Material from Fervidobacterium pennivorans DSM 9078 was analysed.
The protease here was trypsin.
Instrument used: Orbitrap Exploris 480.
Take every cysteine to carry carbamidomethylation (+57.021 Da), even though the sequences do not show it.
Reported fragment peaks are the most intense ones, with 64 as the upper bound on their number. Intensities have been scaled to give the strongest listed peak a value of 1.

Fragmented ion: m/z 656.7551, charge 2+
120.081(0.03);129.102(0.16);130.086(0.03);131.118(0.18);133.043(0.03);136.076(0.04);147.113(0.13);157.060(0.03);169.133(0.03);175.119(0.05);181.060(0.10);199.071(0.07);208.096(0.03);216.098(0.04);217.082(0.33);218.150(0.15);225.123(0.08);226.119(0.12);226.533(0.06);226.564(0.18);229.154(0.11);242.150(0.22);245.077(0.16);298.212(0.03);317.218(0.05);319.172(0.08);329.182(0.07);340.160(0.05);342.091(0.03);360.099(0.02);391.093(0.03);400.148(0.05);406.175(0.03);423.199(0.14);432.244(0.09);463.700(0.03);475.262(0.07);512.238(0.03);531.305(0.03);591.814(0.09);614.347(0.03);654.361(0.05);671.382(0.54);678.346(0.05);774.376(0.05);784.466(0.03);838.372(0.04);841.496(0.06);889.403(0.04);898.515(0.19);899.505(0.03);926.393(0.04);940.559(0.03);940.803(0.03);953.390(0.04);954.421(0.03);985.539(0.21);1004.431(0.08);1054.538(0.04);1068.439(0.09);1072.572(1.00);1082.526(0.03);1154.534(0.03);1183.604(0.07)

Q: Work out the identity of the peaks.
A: 147.113 (y1+) | 218.150 (y2+) | 317.218 (y3+) | 432.244 (y4+) | 531.305 (y5+) | 678.346 (y6+) | 838.372 (y7+) | 953.390 (y8+) | 1068.439 (y9+) | 245.077 (b2+) | 360.099 (b3+) | 129.102 (y1-H2O+) | 130.086 (y1-NH3+) | 614.347 (y6-CH4SO+) | 774.376 (y7-CH4SO+) | 889.403 (y8-CH4SO+) | 1004.431 (y9-CH4SO+) | 342.091 (b3-H2O+) | 217.082 (a2+) | 391.093 (int DDC) | 133.043 (imm. C(cam))

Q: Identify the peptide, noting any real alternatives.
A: DEDDCM(ox)VDVAK
Reliability: firm, 99%